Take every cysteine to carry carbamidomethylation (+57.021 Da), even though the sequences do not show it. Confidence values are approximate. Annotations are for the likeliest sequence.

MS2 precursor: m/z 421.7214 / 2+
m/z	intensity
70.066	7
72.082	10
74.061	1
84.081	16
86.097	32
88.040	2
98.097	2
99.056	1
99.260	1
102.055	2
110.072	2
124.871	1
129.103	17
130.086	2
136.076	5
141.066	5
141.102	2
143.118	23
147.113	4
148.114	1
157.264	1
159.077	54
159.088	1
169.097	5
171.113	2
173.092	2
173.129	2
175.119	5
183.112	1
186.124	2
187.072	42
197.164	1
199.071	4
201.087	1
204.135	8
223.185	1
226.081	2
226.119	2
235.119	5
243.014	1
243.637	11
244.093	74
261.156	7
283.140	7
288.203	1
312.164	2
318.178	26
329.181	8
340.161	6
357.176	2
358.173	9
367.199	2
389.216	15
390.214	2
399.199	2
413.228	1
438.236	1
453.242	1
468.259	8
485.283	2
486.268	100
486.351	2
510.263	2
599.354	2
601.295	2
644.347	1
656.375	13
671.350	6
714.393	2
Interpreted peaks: 70.066 -> P immonium, 84.081 -> K-NH3 immonium, 86.097 -> L/I immonium, 88.040 -> a1, 129.103 -> y1-H2O, 130.086 -> y1-NH3, 141.102 -> internal PA-CO, 143.118 -> internal GL-CO, 147.113 -> y1, 159.077 -> a2, 169.097 -> internal PA, 171.113 -> internal GL, 186.124 -> y2-H2O, 187.072 -> b2, 204.135 -> y2, 226.081 -> b3-H2O, 226.119 -> internal PAG, 243.637 -> y6²⁺, 244.093 -> b3, 261.156 -> y3, 283.140 -> internal PAGG, 318.178 -> y4, 329.181 -> a4, 340.161 -> internal PAGGG, 357.176 -> b4, 389.216 -> y5, 486.268 -> y6, 599.354 -> y7, 656.375 -> y8
Rank 1: DAGLPAGGGK
Confidence: firm
Modified residues: none
Chemical formula: C35H59N11O13
Calculated monoisotopic mass: 841.4294 Da
Precursor mass error: -1.3 ppm
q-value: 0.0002
From protein: DUF6699 domain-containing protein (BJF96_g31, A0A2J8EHD7)
Protein positions: 151-160
Residues the ladder does not order: D1-A2

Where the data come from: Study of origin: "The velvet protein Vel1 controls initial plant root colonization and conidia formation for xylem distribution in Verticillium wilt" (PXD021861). The origin of the sample is Verticillium dahliae JR2. Sample details: strain: JR2; material: vegetative mycelium; medium: potato dextrose medium; time: 72 h growth; extract: GFP-Trap affinity pull-down eluate. The digestion used trypsin. Fragmentation by HCD; spectra measured on Q Exactive HF.